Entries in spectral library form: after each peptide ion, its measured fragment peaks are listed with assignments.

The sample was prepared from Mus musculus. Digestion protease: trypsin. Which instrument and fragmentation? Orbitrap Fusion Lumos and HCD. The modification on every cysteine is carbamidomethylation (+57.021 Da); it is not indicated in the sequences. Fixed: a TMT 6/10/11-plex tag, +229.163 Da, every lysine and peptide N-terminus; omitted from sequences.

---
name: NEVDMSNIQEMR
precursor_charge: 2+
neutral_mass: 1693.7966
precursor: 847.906
msms:
  158.092: 9  # y1-NH3
  167.081: 8
  173.149: 9
  175.119: 58  # y1
  175.156: 6
  176.159: 7
  178.306: 8
  178.311: 7
  186.153: 9
  187.144: 8
  188.159: 8
  215.139: 6
  230.170: 100  # whole tag
  247.197: 18
  248.180: 6
  258.108: 5
  268.128: 13
  271.175: 5
  286.139: 11
  287.135: 4
  288.202: 9
  289.132: 7  # y2-NH3
  306.159: 20  # y2
  316.218: 9  # a1
  322.154: 4
  327.129: 4
  330.234: 39
  333.122: 6  # internal-MSN
  340.191: 4
  344.214: 15  # b1
  350.150: 5
  358.228: 74
  372.224: 8
  389.249: 4
  418.175: 5  # y3-NH3
  435.201: 4  # y3
  445.260: 9  # a2
  473.255: 28  # b2
  516.312: 14
  529.208: 5
  538.298: 5
  544.306: 27
  546.235: 6  # y4-NH3
  556.309: 27
  561.774: 10
  563.261: 7  # y4
  572.323: 10  # b3
  573.334: 29
  579.242: 4
  627.346: 7
  644.372: 18
  676.344: 7  # y5
  679.376: 10
  687.350: 45  # b4
  707.369: 25
  741.387: 7
  758.413: 13
  790.391: 7  # y6
  808.418: 8
  815.439: 6
  818.392: 9  # b5
  836.414: 26
  839.428: 5
  843.732: 5
  859.462: 29
  877.424: 9  # y7
  887.413: 7  # b6-H2O
  905.422: 18  # b6
  919.450: 8
  937.462: 16
  970.492: 6
  988.508: 16
  990.446: 5  # y8-H2O
  991.464: 4  # a7
  1001.453: 6  # b7-H2O
  1008.457: 36  # y8
  1019.465: 23  # b7
  1023.509: 6
  1033.491: 4
  1051.503: 33
  1059.621: 4
  1094.544: 5
  1104.551: 4
  1122.540: 28
  1123.487: 10  # y9
  1151.570: 25
  1222.553: 12  # y10
  1225.179: 5
  1293.620: 9
  1320.620: 5
  1337.643: 49
  1351.592: 6  # y11
  1388.333: 5
  1441.398: 4
  1465.706: 6
  1493.708: 5
  1520.718: 9
  1522.684: 7
  1536.737: 11
  1537.753: 37
How sure: 99%

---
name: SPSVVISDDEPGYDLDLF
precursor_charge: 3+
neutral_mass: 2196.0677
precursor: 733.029
msms:
  106.120: 3
  109.647: 3
  113.845: 4
  114.778: 4
  115.927: 3
  120.081: 25  # Imm-F
  136.075: 12  # Imm-Y
  138.229: 4
  155.081: 12
  159.091: 13
  165.102: 5
  166.086: 16  # y1
  167.081: 8
  169.097: 5
  171.112: 5
  178.307: 47
  183.148: 6
  185.164: 6
  193.096: 6
  199.107: 5
  201.123: 22
  203.066: 8
  205.175: 5
  209.092: 5
  211.142: 5
  215.102: 5
  220.887: 4
  226.118: 6
  229.117: 13
  230.170: 54  # whole tag
  244.092: 6
  245.076: 8
  248.180: 6
  258.359: 5
  263.102: 8
  279.169: 7  # y2
  284.159: 9  # internal-PSV
  289.206: 8  # a1
  298.138: 6
  317.202: 18  # b1
  318.093: 14  # internal-SDD
  318.144: 17  # internal-PGY
  343.254: 8
  344.145: 10  # internal-DLD
  345.197: 5
  373.586: 5
  376.275: 30
  433.171: 48  # internal-PGYD
  442.322: 8
  473.257: 8
  473.293: 8  # a3
  473.327: 9
  483.277: 7  # b3-H2O
  500.797: 5
  501.287: 31  # b3
  518.258: 7
  541.389: 11
  549.286: 12
  554.970: 6
  570.344: 5
  572.359: 31  # a4
  582.341: 8  # b4-H2O
  590.347: 7
  592.329: 28
  600.354: 100  # b4
  610.324: 6
  617.595: 6
  620.322: 38
  620.355: 8
  633.354: 9
  640.461: 6
  661.281: 18  # internal-PGYDLD
  671.430: 10  # a5
  690.379: 12
  699.423: 88  # b5
  705.414: 9
  718.431: 9
  755.484: 14
  759.407: 10
  768.142: 6
  812.504: 24  # b6
  825.358: 8
  850.410: 9
  902.552: 7
  945.396: 6
  1014.560: 7  # b8
  1129.592: 13  # b9
  1139.522: 6
  1258.638: 8  # b10
How sure: 99%